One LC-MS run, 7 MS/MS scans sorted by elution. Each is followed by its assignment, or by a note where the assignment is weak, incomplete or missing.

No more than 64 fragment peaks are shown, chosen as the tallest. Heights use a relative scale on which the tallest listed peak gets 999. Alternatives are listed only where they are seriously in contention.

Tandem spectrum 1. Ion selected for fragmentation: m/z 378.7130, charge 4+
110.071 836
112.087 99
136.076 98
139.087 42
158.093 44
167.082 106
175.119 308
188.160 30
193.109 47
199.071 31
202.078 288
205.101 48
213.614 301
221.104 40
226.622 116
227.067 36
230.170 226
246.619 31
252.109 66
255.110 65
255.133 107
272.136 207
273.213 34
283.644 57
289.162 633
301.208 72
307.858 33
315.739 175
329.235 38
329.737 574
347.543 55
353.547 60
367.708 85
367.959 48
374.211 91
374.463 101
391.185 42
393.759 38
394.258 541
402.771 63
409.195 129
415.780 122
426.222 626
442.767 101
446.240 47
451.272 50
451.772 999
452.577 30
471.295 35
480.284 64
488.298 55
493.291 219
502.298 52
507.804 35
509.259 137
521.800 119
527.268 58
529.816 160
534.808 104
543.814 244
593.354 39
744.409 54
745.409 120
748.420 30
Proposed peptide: (tmt)-AK(tmt)EDTT(-h2o)HNR
Confidence in the match: fair
Other contenders: (tmt)-AK(tmt)EDT(-h2o)THNR - speculative
Marked peaks, assuming the first:
| m/z | ion |
|---|---|
| 110.07 | imm H |
| 112.09 | imm R-NH3 |
| 158.09 | y1-NH3 |
| 175.12 | y1 |
| 193.11 | internal T(-h2o)H-CO |
| 205.10 | y3-NH3++ |
| 213.61 | y3++ |
| 221.10 | internal T(-h2o)H |
| 230.17 | intact tag |
| 246.62 | y4-NH3++ |
| 252.11 | internal HN |
| 255.13 | y4++ |
| 272.14 | y2-NH3 |
| 273.21 | a1 |
| 289.16 | y2 |
| 301.21 | b1 |
| 329.74 | b2++ |
| 374.21 | p-H2O++++ |
| 374.46 | p-H2O++++ isotope |
| 394.26 | b3++ |
| 409.20 | y3-NH3 |
| 426.22 | y3 |
| 442.77 | b4-H2O++ |
| 451.77 | b4++ |
| 493.29 | b5-H2O++ |
| 502.30 | b5++ |
| 509.26 | y4 |
| 534.81 | b6-H2O++ |
| 543.81 | b6++ |

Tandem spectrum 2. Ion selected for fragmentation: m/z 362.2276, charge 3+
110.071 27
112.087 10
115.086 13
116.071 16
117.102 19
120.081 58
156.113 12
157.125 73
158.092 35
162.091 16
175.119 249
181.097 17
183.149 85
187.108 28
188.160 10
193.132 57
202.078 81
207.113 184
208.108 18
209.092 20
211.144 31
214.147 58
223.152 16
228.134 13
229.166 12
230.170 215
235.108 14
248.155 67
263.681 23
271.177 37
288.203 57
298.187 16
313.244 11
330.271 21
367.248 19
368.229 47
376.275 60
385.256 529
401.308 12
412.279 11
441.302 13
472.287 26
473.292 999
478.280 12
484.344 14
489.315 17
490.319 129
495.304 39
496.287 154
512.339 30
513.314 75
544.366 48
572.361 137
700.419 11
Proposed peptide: K(tmt)DVQPIR
Confidence in the match: fair
Marked peaks:
| m/z | ion |
|---|---|
| 112.09 | imm R-NH3 |
| 158.09 | y1-NH3 |
| 175.12 | y1 |
| 183.15 | internal PI-CO |
| 193.13 | y3++ |
| 211.14 | internal PI |
| 228.13 | internal VQ |
| 230.17 | intact tag |
| 271.18 | y2-NH3 |
| 288.20 | y2 |
| 330.27 | a1 |
| 367.25 | y3-H2O |
| 368.23 | y3-NH3 |
| 385.26 | y3 |
| 473.29 | b2 |
| 495.30 | y4-H2O |
| 496.29 | y4-NH3 |
| 513.31 | y4 |
| 544.37 | a3 |
| 572.36 | b3 |
| 700.42 | b4 |

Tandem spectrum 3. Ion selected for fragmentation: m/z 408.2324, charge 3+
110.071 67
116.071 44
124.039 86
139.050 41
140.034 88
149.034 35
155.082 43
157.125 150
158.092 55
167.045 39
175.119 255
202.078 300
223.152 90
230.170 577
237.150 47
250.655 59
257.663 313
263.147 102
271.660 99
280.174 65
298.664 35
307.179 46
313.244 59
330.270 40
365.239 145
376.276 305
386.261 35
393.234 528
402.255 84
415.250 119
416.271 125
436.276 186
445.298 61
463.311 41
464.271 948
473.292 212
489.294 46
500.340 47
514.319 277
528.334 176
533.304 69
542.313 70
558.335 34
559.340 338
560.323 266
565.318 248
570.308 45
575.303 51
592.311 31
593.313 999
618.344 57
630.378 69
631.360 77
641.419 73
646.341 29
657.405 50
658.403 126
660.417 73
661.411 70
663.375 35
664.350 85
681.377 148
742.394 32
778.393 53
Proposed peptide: (tmt)-YAEANS(-h2o)K(tmt)
Confidence in the match: good
Marked peaks:
| m/z | ion |
|---|---|
| 223.15 | y2++ |
| 230.17 | intact tag |
| 271.66 | y3-NH3++ |
| 280.17 | y3++ |
| 307.18 | y4-NH3++ |
| 365.24 | a1 |
| 376.28 | y1 |
| 393.23 | b1 |
| 436.28 | a2 |
| 445.30 | y2 |
| 464.27 | b2 |
| 542.31 | y3-NH3 |
| 559.34 | y3 |
| 565.32 | a3 |
| 575.30 | b3-H2O |
| 593.31 | b3 |
| 630.38 | y4 |
| 646.34 | b4-H2O |
| 664.35 | b4 |
| 742.39 | y5-NH3 |
| 778.39 | b5 |

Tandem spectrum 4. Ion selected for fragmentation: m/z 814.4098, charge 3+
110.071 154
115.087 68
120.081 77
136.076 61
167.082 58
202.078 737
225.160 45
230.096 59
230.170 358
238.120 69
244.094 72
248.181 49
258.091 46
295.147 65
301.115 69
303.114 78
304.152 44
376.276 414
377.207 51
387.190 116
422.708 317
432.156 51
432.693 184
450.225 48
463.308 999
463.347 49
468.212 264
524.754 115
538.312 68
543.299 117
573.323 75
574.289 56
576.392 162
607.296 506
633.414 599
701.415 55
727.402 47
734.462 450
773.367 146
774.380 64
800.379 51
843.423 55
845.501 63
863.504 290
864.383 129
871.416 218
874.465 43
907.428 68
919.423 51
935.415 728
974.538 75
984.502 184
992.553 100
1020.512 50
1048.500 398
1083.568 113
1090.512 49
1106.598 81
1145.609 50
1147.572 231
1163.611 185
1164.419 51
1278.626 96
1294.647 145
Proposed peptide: (tmt)-M(ox)TEPC(cam)AIVMGNEETGISK(tmt)
Confidence in the match: firm
Marked peaks:
| m/z | ion |
|---|---|
| 230.10 | internal PC(cam)-CO |
| 230.17 | intact tag |
| 244.09 | internal NE |
| 258.09 | internal PC(cam) |
| 301.12 | internal GNE |
| 303.11 | internal MGN |
| 376.28 | y1 |
| 377.21 | b1 |
| 432.16 | internal MGNE |
| 463.31 | y2 |
| 543.30 | b3-CH4SO |
| 576.39 | y3 |
| 607.30 | b3 |
| 633.41 | y4 |
| 734.46 | y5 |
| 800.38 | b5-CH4SO |
| 845.50 | y6-H2O |
| 863.50 | y6 |
| 864.38 | b5 |
| 871.42 | b6-CH4SO |
| 907.43 | a6 |
| 935.42 | b6 |
| 974.54 | y7-H2O |
| 984.50 | b7-CH4SO |
| 992.55 | y7 |
| 1020.51 | a7 |
| 1048.50 | b7 |
| 1083.57 | b8-CH4SO |
| 1106.60 | y8 |
| 1145.61 | y9-H2O |
| 1147.57 | b8 |
| 1163.61 | y9 |
| 1294.65 | y10 |

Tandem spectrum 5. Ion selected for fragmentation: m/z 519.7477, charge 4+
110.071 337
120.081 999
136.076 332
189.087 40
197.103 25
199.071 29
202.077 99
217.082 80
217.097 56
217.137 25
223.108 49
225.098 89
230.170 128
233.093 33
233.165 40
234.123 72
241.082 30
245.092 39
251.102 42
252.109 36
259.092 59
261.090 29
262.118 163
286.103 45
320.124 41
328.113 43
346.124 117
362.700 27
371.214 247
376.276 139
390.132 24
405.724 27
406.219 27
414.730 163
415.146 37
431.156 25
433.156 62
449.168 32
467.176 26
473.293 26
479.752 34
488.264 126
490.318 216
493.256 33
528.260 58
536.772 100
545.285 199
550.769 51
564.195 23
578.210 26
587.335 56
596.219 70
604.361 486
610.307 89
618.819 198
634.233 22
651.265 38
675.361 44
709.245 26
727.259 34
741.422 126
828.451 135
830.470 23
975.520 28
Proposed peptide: YSSEEMLFNFSHNNK(tmt)
Confidence in the match: firm
Marked peaks:
| m/z | ion |
|---|---|
| 110.07 | imm H |
| 120.08 | imm F |
| 136.08 | imm Y |
| 189.09 | internal SE-CO |
| 197.10 | internal SH-CO |
| 199.07 | internal SE-H2O |
| 217.08 | internal SE |
| 223.11 | a2 |
| 225.10 | internal SH |
| 230.17 | intact tag |
| 233.09 | b2-H2O |
| 234.12 | internal FN-CO |
| 241.08 | internal EE-H2O |
| 251.10 | b2 |
| 252.11 | internal HN |
| 259.09 | internal EE |
| 261.09 | internal EM |
| 262.12 | internal FN |
| 320.12 | b3-H2O |
| 328.11 | internal SEE-H2O |
| 346.12 | internal SEE |
| 362.70 | y4-NH3++ |
| 371.21 | y4++ |
| 376.28 | y1 |
| 390.13 | internal EEM |
| 405.72 | y5-H2O++ |
| 406.22 | y5-NH3++ |
| 414.73 | y5++ |
| 433.16 | internal SSEE |
| 449.17 | b4-H2O |
| 467.18 | b4 |
| 473.29 | y2-NH3 |
| 479.75 | y6-NH3++ |
| 488.26 | y6++ |
| 490.32 | y2 |
| 536.77 | y7-NH3++ |
| 545.29 | y7++ |
| 578.21 | b5-H2O |
| 587.34 | y3-NH3 |
| 596.22 | b5 |
| 604.36 | y3 |
| 610.31 | y8-NH3++ |
| 618.82 | y8++ |
| 675.36 | y9++ |
| 709.25 | b6-H2O |
| 727.26 | b6 |
| 741.42 | y4 |
| 828.45 | y5 |
| 975.52 | y6 |

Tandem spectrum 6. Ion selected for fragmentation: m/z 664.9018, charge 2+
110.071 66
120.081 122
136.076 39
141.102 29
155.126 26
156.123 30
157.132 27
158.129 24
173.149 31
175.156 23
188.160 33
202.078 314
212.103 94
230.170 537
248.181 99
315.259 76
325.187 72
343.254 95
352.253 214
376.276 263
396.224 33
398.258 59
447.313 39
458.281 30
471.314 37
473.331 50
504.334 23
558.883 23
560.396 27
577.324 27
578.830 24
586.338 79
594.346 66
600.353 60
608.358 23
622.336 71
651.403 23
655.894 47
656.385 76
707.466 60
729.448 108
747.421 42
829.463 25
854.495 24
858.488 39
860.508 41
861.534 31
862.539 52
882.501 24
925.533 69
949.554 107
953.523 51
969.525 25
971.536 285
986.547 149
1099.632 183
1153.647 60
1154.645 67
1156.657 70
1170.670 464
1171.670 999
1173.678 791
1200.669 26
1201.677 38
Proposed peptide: (tmt)-IQEFIAK(tmt) with a sodium ion in place of a proton (+21.982 Da); the site is not settled
Confidence in the match: good
Marked peaks:
| m/z | ion |
|---|---|
| 120.08 | imm F |
| 230.17 | intact tag |
| 315.26 | a1 |
| 343.25 | b1 |
| 376.28 | y1 |
| 447.31 | y2 |
| 471.31 | b2 |
| 560.40 | y3 |
| 594.35 | a3 |
| 622.34 | b3 |
| 655.89 | p-H2O++ |
| 656.39 | p-NH3++ |
| 707.47 | y4 |
| 858.49 | y5 |
| 925.53 | a6 |
| 953.52 | b6 |
| 969.53 | y6-NH3 |
| 986.55 | y6 |

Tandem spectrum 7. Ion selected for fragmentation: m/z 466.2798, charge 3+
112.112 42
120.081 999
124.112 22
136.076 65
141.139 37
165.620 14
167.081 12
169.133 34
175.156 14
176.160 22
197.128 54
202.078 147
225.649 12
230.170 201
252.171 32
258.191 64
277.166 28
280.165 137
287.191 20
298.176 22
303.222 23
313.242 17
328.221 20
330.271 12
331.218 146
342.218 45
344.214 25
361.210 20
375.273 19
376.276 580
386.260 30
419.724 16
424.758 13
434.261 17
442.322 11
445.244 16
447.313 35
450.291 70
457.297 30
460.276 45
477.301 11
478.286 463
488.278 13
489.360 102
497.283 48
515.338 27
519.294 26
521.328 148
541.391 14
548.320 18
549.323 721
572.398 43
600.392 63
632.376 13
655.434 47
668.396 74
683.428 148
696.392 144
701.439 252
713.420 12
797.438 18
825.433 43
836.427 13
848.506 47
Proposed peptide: (tmt)-TFAFET(-h2o)LK(tmt)
Confidence in the match: good
Marked peaks:
| m/z | ion |
|---|---|
| 120.08 | imm F |
| 169.13 | internal T(-h2o)L-CO |
| 197.13 | internal T(-h2o)L |
| 230.17 | intact tag |
| 303.22 | a1 |
| 331.22 | b1 |
| 342.22 | y4-H2O++ |
| 376.28 | y1 |
| 424.76 | y5++ |
| 450.29 | a2 |
| 460.28 | y6++ |
| 478.29 | b2 |
| 489.36 | y2 |
| 521.33 | a3 |
| 549.32 | b3 |
| 572.40 | y3 |
| 668.40 | a4 |
| 683.43 | y4-H2O |
| 696.39 | b4 |
| 701.44 | y4 |
| 797.44 | a5 |
| 825.43 | b5 |
| 848.51 | y5 |

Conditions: Sample organism: Chryseobacterium sp. P567. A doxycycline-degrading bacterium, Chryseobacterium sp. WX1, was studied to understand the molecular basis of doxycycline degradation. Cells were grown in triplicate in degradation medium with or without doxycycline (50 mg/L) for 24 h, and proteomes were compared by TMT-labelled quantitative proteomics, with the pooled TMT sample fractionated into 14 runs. Sample conditions: strain: WX1; material: cells; time: 24 h; medium: doxycycline degradation medium. The protease used was trypsin. Which instrument and fragmentation? Orbitrap Exploris 480 and HCD.